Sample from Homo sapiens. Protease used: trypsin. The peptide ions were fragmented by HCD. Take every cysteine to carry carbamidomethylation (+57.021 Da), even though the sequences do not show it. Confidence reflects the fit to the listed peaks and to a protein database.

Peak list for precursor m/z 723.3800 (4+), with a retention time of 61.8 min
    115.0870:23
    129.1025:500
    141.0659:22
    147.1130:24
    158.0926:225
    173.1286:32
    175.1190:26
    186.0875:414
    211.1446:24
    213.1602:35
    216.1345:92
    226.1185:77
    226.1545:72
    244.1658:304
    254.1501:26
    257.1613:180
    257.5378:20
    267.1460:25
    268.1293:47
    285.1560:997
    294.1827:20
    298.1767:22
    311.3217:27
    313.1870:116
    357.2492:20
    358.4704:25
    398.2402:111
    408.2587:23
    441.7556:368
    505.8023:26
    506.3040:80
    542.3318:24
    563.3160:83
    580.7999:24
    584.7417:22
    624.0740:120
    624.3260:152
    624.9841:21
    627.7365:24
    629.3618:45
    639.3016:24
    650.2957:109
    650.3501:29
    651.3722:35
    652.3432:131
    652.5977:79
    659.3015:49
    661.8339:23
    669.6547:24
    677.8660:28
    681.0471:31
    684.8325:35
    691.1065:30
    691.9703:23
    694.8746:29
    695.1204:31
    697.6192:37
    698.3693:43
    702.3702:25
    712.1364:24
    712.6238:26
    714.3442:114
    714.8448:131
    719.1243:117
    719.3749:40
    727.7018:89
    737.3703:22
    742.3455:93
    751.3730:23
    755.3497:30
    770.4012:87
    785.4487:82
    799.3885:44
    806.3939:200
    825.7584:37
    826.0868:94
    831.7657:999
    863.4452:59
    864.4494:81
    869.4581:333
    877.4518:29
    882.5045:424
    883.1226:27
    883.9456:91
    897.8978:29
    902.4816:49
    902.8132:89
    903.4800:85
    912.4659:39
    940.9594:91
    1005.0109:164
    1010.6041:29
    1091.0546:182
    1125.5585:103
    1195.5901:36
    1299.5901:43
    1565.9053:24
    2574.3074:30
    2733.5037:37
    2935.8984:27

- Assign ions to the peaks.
  y_1-H2O (129.1025), y_1 (147.1130), a_2 (158.0926), b_2 (186.0875), internal LP (211.1446), internal VL (213.1602), internal SK (216.1345), y_2-H2O (226.1545), y_2 (244.1658), internal PGV (254.1501), a_3 (257.1613), b_3-H2O (267.1460), b_3-NH3 (268.1293), b_3 (285.1560), internal LPS (298.1767), internal PSK (313.1870), y_3 (357.2492), b_4 (398.2402), y_9²⁺ (441.7556), y_10²⁺ (505.8023), y_5 (542.3318), y_11²⁺ (563.3160), y_6 (629.3618), b_12-H2O²⁺ (651.3722), y_24⁴⁺ (652.3432), y_24⁴⁺ 13C (652.5977), y_26⁴⁺ (694.8746), y_26⁴⁺ 13C (695.1204), prec-NH3⁴⁺ (719.1243), prec-NH3⁴⁺ 13C (719.3749), y_20³⁺ (727.7018), y_21³⁺ (770.4012), y_8 (785.4487), y_23³⁺ (831.7657), y_16²⁺ (864.4494), y_24³⁺ (869.4581), y_9 (882.5045), b_25³⁺ (883.1226), y_25³⁺ (902.4816), y_25³⁺ 13C (902.8132), b_17²⁺ (940.9594), b_18²⁺ (1005.0109), y_10 (1010.6041), y_20²⁺ (1091.0546)

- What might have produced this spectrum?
  NAVLPSKPLQDREAMDDKPGVSGQLPK, probability 99%